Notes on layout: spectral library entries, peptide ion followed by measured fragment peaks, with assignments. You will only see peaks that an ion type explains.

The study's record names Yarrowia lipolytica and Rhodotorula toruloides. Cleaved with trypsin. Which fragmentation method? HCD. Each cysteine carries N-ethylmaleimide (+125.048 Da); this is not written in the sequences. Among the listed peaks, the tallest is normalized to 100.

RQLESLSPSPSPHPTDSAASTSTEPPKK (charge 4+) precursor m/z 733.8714
147.112 <8> (y(1)) / 157.096 <13> (internal-SP-CO) / 185.091 <16> (internal-SP) / 288.154 <9> (internal-SLS) / 323.207 <16> (internal-PPK) / 372.260 <8> (y(3)) / 407.723 <24> (b(7)^2) / 469.313 <67> (y(4)) / 527.293 <14> (b(4)) / 596.314 <13> (b(5)-H2O)
598.352 <9> (y(5)) / 614.326 <33> (b(5)) / 699.407 <37> (y(6)) / 701.347 <17> (y(14)-H2O^2) / 707.016 <11> (y(21)^3) / 707.348 <25> (y(21)^3 M+1) / 716.357 <30> (b(21)^3) / 727.410 <46> (b(6)) / 786.438 <45> (y(7)) / 796.431 <20> (b(7)-H2O)
814.441 <100> (b(7)) / 887.484 <19> (y(8)) / 935.459 <9> (b(18)-H2O^2) / 944.461 <18> (b(18)^2) / 967.975 <31> (y(19)^2) / 968.478 <67> (y(19)^2 M+1) / 974.513 <21> (y(9)) / 979.977 <24> (b(19)^2) / 980.484 <44> (b(19)^2 M+1) / 998.524 <17> (b(9))
1014.485 <11> (b(20)-H2O^2) / 1014.990 <25> (b(20)-NH3^2) / 1060.020 <19> (y(21)^2) / 1065.515 <9> (b(21)-NH3^2) / 1516.754 <10> (y(15))
How sure: 0.99

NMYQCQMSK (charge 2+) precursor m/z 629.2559
129.102 <5> (y(1)-H2O) / 130.086 <3> (y(1)-NH3) / 136.075 <16> (Y immonium) / 147.113 <3> (y(1)) / 218.095 <40> (a(2)) / 229.064 <7> (b(2)-NH3) / 234.144 <9> (y(2)) / 246.090 <22> (b(2)) / 292.130 <6> (internal-YQ) / 357.124 <5> (internal-QC)
365.187 <8> (y(3)) / 392.130 <4> (b(3)-NH3) / 409.156 <10> (b(3)) / 703.289 <5> (y(5)-H2O) / 721.301 <30> (y(5)) / 831.350 <5> (y(6)-H2O) / 832.336 <18> (y(6)-NH3) / 849.359 <35> (y(6)) / 995.390 <7> (y(7)-NH3) / 1012.423 <100> (y(7))
How sure: 0.99

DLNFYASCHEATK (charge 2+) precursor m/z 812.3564
120.080 <12> (F immonium) / 136.075 <21> (Y immonium) / 147.112 <13> (y(1)) / 201.122 <52> (a(2)) / 229.118 <25> (b(2)) / 234.122 <18> (internal-NF-CO) / 262.117 <18> (internal-NF) / 319.197 <13> (y(3)) / 343.160 <58> (b(3)) / 462.233 <11> (a(4))
490.226 <18> (b(4)) / 585.301 <13> (y(5)) / 698.296 <16> (y(11)^2) / 900.381 <41> (y(7)) / 971.423 <87> (y(8)) / 1134.484 <100> (y(9)) / 1281.555 <41> (y(10))
How sure: 0.99

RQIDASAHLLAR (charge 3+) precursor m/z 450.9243
110.070 <87> (H immonium) / 175.118 <60> (y(1)) / 305.195 <52> (y(5)^2) / 359.242 <46> (y(3)) / 419.747 <23> (y(8)^2) / 440.225 <42> (b(8)^2) / 472.323 <100> (y(4)) / 513.279 <38> (b(4)) / 609.387 <26> (y(5)) / 671.351 <24> (b(6))
680.410 <16> (y(6)) / 714.387 <30> (a(7)) / 742.382 <93> (b(7))
How sure: 0.99

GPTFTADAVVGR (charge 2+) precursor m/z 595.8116
120.080 <3> (F immonium) / 127.086 <23> (a(2)) / 155.081 <19> (b(2)) / 171.112 <2> (internal-AV) / 173.091 <2> (internal-TA) / 175.119 <4> (y(1)) / 181.097 <3> (internal-PT-H2O) / 199.107 <3> (internal-PT) / 221.128 <5> (internal-TF-CO) / 228.134 <4> (a(3))
231.113 <2> (internal-TF-H2O) / 232.140 <9> (y(2)) / 238.118 <17> (b(3)-H2O) / 249.123 <4> (internal-TF) / 256.129 <29> (b(3)) / 331.209 <10> (y(3)) / 375.203 <10> (a(4)) / 385.187 <12> (b(4)-H2O) / 403.198 <6> (b(4)) / 430.277 <8> (y(4))
476.252 <3> (a(5)) / 486.235 <8> (b(5)-H2O) / 501.315 <27> (y(5)) / 504.247 <4> (b(5)) / 509.770 <35> (y(10)-H2O^2) / 557.273 <4> (b(6)-H2O) / 558.295 <3> (y(11)-H2O^2) / 567.300 <7> (y(11)^2) / 575.281 <3> (b(6)) / 586.807 <22> (precursor-H2O^2)
616.341 <37> (y(6)) / 687.378 <58> (y(7)) / 690.314 <2> (b(7)) / 770.417 <3> (y(8)-H2O) / 788.425 <100> (y(8)) / 860.413 <2> (b(9)) / 917.481 <3> (y(9)-H2O) / 935.493 <55> (y(9)) / 1018.529 <5> (y(10)-H2O) / 1036.539 <38> (y(10))
How sure: 0.99